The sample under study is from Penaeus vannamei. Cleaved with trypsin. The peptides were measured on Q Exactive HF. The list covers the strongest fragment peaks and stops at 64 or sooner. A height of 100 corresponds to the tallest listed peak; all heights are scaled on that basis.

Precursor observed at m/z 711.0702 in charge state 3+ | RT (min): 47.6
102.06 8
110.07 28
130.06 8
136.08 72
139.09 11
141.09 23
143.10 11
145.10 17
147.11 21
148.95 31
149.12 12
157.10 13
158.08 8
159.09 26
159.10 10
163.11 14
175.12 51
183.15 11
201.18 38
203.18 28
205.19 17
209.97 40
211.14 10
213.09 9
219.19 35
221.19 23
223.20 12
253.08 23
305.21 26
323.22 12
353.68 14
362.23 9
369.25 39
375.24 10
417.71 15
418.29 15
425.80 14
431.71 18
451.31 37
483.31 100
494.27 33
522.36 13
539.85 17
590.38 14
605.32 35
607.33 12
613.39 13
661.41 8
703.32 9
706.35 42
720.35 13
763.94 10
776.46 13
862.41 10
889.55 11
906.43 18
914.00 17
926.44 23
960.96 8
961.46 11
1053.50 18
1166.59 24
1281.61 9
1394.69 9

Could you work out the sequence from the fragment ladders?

Precursor neutral mass is 2130.189 Da (m/z 711.0702, charge state 3+).

The y ladder begins at 19.018 (water plus a proton) and is read from the C-terminus:
y1 175.12: +156.10 = R
y3 375.24: +200.12 = possibly L/I + S, or T + V (order not shown)
y5 605.32: +230.08 = possibly E + T (order not shown)
y6 720.35: +115.03 = D
y7 906.43: +186.08 = W
y8 1053.50: +147.07 = F
y9 1166.59: +113.09 = L/I
y10 1281.61: +115.02 = D
y11 1394.69: +113.08 = L/I
How far from the last y ion to MH+? 736.51 = K(+304.21) with the terminal +304.21

Result: [iTRAQ8plex]-K[iTRAQ8plex]LDLFWD<gap 230.08><gap 200.12>R, incomplete where a mass is shown. Any L could be I.

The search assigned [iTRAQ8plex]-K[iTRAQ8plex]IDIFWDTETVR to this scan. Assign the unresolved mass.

230.08: TE, 230.090 by calculation
200.12: TV, 200.116 by calculation
Whole peptide: calculated 2130.193 Da, measured 2130.189.

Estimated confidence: 0.99
Assignments:
m/z 102.06: immonium E
m/z 159.09: immonium W
m/z 175.12: y1
m/z 369.25: b1^2
m/z 375.24: y3
m/z 425.80: b2^2
m/z 483.31: b3^2
m/z 539.85: b4^2
m/z 605.32: y5
m/z 613.39: b5^2
m/z 703.32: y6-NH3
m/z 720.35: y6
m/z 763.94: b7^2
m/z 906.43: y7
m/z 1053.50: y8
m/z 1166.59: y9
m/z 1281.61: y10
m/z 1394.69: y11